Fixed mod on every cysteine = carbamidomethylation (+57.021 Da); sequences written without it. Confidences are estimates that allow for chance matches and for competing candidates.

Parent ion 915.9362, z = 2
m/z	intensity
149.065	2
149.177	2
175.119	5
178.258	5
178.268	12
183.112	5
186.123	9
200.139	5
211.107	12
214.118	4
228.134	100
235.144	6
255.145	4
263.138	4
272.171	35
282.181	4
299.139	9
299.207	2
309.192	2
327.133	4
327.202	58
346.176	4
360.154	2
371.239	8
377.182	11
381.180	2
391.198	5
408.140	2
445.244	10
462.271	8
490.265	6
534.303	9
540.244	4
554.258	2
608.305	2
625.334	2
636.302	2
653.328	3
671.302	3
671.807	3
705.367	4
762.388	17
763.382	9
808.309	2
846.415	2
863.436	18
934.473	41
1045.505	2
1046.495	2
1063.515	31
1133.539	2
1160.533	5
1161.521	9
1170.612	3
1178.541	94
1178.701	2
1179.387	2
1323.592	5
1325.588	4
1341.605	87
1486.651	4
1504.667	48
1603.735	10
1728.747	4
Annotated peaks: 175.119 is y1 | 272.171 is y2 | 371.239 is y3 | 534.303 is y4 | 705.367 is y6 | 762.388 is y7 | 863.436 is y8 | 934.473 is y9 | 1063.515 is y10 | 1178.541 is y11 | 1341.605 is y12 | 671.302 is y12²⁺ | 1504.667 is y13 | 1603.735 is y14 | 228.134 is b2 | 327.202 is b3 | 490.265 is b4 | 653.328 is b5 | 255.145 is y2-NH3 | 846.415 is y8-NH3 | 1045.505 is y10-H2O | 1046.495 is y10-NH3 | 1160.533 is y11-H2O | 1161.521 is y11-NH3 | 1323.592 is y12-H2O | 1486.651 is y13-H2O | 211.107 is b2-NH3 | 309.192 is b3-H2O | 636.302 is b5-NH3 | 200.139 is a2 | 299.207 is a3 | 462.271 is a4 | 625.334 is a5 | 186.123 is internal-NV-CO | 214.118 is internal-NV | 235.144 is internal-VY-CO | 263.138 is internal-VY | 299.139 is internal-YY-CO | 327.133 is internal-YY | 377.182 is internal-NVY | 408.140 is internal-YN[Deamidated]E | 540.244 is internal-NVYY | 671.807 is y12²⁺ iso1
Leading candidate: INVYYN[Deamidated]EATGGNYVPR
Match confidence: 99%
Elemental formula: C82H119N21O27; Calculated mass: 1829.8584 Da; Intensity explained: 89%; Protein: Tubulin beta chain (TUBB4A, A0A096NWZ7); Neutral mass: 1829.858 Da; Residues the ladder does not order: I1-N2, G11-N12

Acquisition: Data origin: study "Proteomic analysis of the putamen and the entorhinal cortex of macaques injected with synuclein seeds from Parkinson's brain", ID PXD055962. Enzyme: trypsin. Spectra from Orbitrap Fusion Lumos, fragmentation method HCD.